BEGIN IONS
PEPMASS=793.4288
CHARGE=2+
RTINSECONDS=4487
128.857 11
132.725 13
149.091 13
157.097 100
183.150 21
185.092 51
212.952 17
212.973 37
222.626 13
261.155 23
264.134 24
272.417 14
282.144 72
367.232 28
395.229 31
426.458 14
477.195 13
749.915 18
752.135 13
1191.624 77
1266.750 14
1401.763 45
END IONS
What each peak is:
m/z 157.097: a2
m/z 185.092: b2
m/z 261.155: y2
m/z 264.134: b3-H2O
m/z 282.144: b3
m/z 367.232: a4
m/z 395.229: b4
m/z 477.195: int. PTDY
m/z 749.915: y13++
m/z 1191.624: y10
m/z 1401.763: y12
Likeliest peptide: SPPLPTDYLVEINK (90%)
Modified residues: none
Precursor mass error: +2.0 ppm
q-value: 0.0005
Organism: Bos taurus
Order not shown by the fragments: P5-I12, N13-K14

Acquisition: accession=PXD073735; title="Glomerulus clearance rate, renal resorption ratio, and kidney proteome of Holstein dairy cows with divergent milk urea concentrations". The sample is from Bos taurus. Experimental condition: strain: German Holstein; material: kidney cortex and medulla; medium: total mixed ration, 15% crude protein. Digestion of the proteins employed trypsin. The data come from Q Exactive HF.